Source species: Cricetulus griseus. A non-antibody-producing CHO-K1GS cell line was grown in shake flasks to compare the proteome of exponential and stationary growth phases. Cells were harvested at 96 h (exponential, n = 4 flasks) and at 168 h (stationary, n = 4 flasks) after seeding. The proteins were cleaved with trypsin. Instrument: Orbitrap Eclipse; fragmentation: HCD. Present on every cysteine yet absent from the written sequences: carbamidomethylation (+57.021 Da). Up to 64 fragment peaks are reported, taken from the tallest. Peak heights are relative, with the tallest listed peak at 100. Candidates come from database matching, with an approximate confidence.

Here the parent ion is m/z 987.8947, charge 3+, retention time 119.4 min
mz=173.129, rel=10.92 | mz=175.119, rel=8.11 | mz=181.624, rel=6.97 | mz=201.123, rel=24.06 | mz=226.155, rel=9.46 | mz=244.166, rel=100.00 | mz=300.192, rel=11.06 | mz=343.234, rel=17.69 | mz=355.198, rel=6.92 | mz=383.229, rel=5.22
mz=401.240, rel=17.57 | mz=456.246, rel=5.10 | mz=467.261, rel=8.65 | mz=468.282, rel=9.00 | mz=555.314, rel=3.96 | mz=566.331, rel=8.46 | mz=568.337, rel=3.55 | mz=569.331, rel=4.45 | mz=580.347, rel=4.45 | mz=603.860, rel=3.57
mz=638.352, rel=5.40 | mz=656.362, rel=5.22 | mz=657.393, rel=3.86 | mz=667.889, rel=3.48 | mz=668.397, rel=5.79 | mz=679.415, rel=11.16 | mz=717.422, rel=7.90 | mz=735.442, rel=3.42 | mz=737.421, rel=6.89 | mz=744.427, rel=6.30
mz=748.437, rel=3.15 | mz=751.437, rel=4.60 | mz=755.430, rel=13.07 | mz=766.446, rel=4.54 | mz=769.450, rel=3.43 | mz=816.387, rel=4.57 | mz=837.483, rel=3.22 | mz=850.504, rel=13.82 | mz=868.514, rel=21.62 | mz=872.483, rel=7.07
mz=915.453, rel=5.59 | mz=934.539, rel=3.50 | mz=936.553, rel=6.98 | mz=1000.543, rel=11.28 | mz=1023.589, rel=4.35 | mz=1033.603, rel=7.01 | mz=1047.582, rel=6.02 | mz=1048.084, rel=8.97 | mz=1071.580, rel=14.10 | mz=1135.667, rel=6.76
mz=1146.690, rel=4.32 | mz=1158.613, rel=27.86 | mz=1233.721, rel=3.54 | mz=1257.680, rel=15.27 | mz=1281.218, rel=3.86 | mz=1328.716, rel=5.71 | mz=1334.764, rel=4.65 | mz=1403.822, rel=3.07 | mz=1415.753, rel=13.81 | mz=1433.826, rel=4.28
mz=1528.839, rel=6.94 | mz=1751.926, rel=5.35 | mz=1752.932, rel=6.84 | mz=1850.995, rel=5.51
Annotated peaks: 173.129 a2, 201.123 b2, 226.155 y2-H2O, 244.166 y2, 300.192 b3, 343.234 y3, 355.198 internal PSAV, 383.229 b4-H2O, 401.240 b4, 467.261 internal PGLAQ, 468.282 internal PSAVL, 566.331 internal PGLAQV, 638.352 b7-H2O, 656.362 b7, 657.393 y6, 737.421 b8-H2O, 744.427 y7, 755.430 b8, 850.504 b9-H2O, 868.514 b9, 872.483 y8, 1000.543 y9, 1047.582 y21^2, 1048.084 y21^2 M+1, 1071.580 y10, 1135.667 b12, 1158.613 y11, 1257.680 y12, 1281.218 y26^2, 1328.716 y13, 1334.764 b14, 1415.753 y14, 1433.826 b15, 1528.839 y15
Candidate: TVVTPSAVLPGLAQVISAVSAQQSSNLVPK
Reliability: near certain
PTMs: none | Chemical formula: C131H225N35O42 | Calculated monoisotopic mass: 2960.6546 Da | Error: +2.6 ppm | Matched intensity: 74% | Backbone bonds with an ion: 20 of 29 | Source protein: Zinc fingers and homeoboxes protein 1 (Zhx1, G3IP36) | Residues: 249-278 | Taxon: Cricetulus griseus | Observed mass: 2960.662 Da